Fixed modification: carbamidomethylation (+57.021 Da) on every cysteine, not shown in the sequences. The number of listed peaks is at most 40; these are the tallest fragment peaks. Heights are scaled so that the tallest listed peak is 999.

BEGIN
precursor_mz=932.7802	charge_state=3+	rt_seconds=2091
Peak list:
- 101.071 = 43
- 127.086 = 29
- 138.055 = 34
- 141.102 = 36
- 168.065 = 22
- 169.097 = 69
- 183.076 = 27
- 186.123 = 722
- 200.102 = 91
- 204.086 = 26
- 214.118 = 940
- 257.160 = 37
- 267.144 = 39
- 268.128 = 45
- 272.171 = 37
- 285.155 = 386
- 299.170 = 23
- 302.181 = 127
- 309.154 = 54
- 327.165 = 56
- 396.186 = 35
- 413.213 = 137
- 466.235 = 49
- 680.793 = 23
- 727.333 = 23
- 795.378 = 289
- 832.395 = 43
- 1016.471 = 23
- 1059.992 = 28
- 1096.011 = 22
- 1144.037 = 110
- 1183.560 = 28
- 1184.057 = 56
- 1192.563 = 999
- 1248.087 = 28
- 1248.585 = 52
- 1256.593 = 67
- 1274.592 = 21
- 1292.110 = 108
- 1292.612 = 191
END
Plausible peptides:
1. NVAQPPASSQGRQEAESQPCTSTLPR (fairly confident, 90%)
Elemental formula: C113H186N38O43S | Share of listed intensity explained: 85% | Taxon: Homo sapiens | Neutral mass: 2795.319 Da
Matched peaks:
mz,ion
101.071,imm. Q
141.102,PA-CO internal
169.097,PA internal
186.123,a2
200.102,AQ internal
214.118,b2
257.160,a3
267.144,b3-H2O
268.128,b3-NH3
272.171,y2
285.155,b3
299.170,VAQ internal
396.186,b4-NH3
413.213,b4
466.235,y8^2
1016.471,y18^2
1059.992,y19^2
1144.037,y21^2
1183.560,y22-H2O^2
1184.057,y22-NH3^2
1192.563,y22^2
1248.087,y23-NH3^2
1248.585,y23-NH3^2+i
1256.593,y23^2
1292.110,y24^2
1292.612,y24^2+i

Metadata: Species of origin: Homo sapiens. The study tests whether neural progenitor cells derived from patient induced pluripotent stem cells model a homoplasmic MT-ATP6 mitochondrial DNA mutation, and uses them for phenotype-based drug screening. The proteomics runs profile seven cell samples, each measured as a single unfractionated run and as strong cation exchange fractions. Sample details: method: strong cation exchange fractionation; extract: strong cation exchange peptide fraction; fraction: SCX fraction 5. The digest was prepared with trypsin. Dissociation method: HCD.